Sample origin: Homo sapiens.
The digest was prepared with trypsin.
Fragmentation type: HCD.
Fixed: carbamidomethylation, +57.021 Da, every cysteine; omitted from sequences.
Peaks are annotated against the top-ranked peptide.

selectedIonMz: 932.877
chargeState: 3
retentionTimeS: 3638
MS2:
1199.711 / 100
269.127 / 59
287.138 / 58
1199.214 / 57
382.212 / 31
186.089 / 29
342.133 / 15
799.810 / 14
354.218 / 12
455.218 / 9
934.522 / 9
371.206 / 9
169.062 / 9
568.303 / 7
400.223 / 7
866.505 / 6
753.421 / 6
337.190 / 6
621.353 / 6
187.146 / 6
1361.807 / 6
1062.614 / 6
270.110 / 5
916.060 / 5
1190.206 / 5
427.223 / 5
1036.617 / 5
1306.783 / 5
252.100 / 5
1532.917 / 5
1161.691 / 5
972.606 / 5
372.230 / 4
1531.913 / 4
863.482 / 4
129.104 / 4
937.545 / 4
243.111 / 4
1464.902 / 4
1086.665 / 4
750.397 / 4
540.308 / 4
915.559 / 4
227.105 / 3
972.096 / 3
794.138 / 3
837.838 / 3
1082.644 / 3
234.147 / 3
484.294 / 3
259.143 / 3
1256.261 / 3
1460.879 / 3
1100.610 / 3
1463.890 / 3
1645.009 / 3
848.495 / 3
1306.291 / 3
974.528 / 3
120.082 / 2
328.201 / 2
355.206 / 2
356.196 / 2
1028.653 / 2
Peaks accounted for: {"y_2": 234.147, "y_3": 371.206, "y_4": 484.294, "y_5": 621.353, "y_6": 750.397, "y_7": 863.482, "y_8": 934.522, "y_9": 1062.614, "y_10": 1161.691, "y_12": 1361.807, "y_13": 1460.879, "y_14": 1531.913, "y_15": 1645.009, "y_17²⁺": 915.559, "y_18²⁺": 972.096, "y_19²⁺": 1028.653, "y_22²⁺": 1199.214, "y_24²⁺": 1306.291, "b_2": 186.089, "b_3": 287.138, "b_4": 400.223, "y_1-H2O": 129.104, "y_22-H2O²⁺": 1190.206, "b_2-NH3": 169.062, "b_3-H2O": 269.127, "b_3-NH3": 270.110, "b_4-H2O": 382.212, "b_11-NH3²⁺": 568.303, "b_15-NH3²⁺": 753.421, "a_3": 259.143, "a_4": 372.230, "int. PE": 227.105, "int. PED": 342.133, "int. IPED": 455.218, "y_17²⁺+i": 916.060, "y_18²⁺+i": 972.606, "y_22²⁺+i": 1199.711, "y_24²⁺+i": 1306.783, "y_14+i": 1532.917}
Potential peptides:
1) GQTIPEDILGKIAVSIVKALEHLHSK (confident)
Formula: C126H214N34O37
Calculated mass: 2795.5909 Da
Share of listed intensity explained: 82%
Protein: Dual specificity mitogen-activated protein kinase kinase 6 (MAP2K6, P52564)
Location: 147-172
Organism: Homo sapiens
Precursor neutral mass: 2795.609 Da